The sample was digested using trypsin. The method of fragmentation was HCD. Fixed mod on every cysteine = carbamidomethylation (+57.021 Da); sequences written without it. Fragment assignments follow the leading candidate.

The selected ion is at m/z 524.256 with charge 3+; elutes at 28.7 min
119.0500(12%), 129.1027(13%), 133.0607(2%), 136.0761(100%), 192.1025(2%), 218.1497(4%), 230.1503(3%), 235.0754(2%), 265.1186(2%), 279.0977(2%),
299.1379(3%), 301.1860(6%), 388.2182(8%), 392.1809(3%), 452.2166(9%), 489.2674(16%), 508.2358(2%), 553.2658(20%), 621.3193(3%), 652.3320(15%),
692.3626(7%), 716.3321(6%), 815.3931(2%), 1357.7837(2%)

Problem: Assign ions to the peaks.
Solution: 218.1497 (y2+ +AK), 452.2166 (y4+ +SM[+15.9949]), 553.2658 (y5+ +T), 716.3321 (y6+ +Y), 230.1503 (b2+ +TK), 508.2358 (b4+ +YD), 621.3193 (b5+ +L), 692.3626 (b6+ +A), 129.1027 (y1-H2O+), 301.1860 (y3-CH4SO+), 388.2182 (y4-CH4SO+), 489.2674 (y5-CH4SO+), 652.3320 (y6-CH4SO+), 815.3931 (y7-CH4SO+), 235.0754 (int SM[+15.9949]), 265.1186 (int YT), 279.0977 (int YD), 392.1809 (int YDL), 136.0761 (immonium Y)

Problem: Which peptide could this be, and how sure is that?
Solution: TKYDLAYYTSM[+15.9949]AK (confidence 0.99)

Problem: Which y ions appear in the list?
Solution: y2, y4, y5 and y6.